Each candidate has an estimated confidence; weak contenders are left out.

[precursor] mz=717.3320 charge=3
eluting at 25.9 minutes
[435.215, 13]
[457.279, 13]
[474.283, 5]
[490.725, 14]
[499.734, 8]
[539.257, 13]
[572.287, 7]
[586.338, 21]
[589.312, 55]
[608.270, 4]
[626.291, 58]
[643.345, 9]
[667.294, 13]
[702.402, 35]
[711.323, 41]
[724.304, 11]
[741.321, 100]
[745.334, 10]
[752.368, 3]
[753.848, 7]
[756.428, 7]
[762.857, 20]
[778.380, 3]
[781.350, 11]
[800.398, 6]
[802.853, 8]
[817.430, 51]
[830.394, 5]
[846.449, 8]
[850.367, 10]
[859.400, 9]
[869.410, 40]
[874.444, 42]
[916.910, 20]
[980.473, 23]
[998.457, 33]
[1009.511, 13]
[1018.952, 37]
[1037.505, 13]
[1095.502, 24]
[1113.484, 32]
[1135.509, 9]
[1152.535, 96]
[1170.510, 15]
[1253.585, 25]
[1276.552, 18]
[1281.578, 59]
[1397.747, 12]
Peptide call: RIGFDLD[Carbamidomethyl]YDEKDSSYNR
Certainty: tentative
Alternatives: RIGFDLDYD[Carbamidomethyl]EKDSSYNR [doubtful]
The peaks do not settle the modification site.
Observed mass: 2148.974 Da
Peaks accounted for (top candidate): y7 2+ = 435.22, b4 = 474.28, y8-H2O 2+ = 490.73, y8 2+ = 499.73, y4 = 539.26, b5-NH3 = 572.29, b5 = 589.31, y5-H2O = 608.27, y5 = 626.29, b6 = 702.40, precursor-H2O 3+ = 711.32, y6-NH3 = 724.30, y6 = 741.32, b12-H2O 2+ = 753.85, b12 2+ = 762.86, y12 2+ = 781.35, a7 = 846.45, y7 = 869.41, b7 = 874.44, y8 = 998.46, a8 = 1009.51, b8 = 1037.51, y9 = 1113.48, b9-NH3 = 1135.51, b9 = 1152.54, a10 = 1253.59, y10 = 1276.55, b10 = 1281.58

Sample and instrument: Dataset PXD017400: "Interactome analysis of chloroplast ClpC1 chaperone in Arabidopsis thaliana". The sample was taken from Arabidopsis thaliana. Sample conditions: material: rosette leaf, StrepTactin affinity eluate. Protein cleavage by trypsin. Instrument: Q Exactive.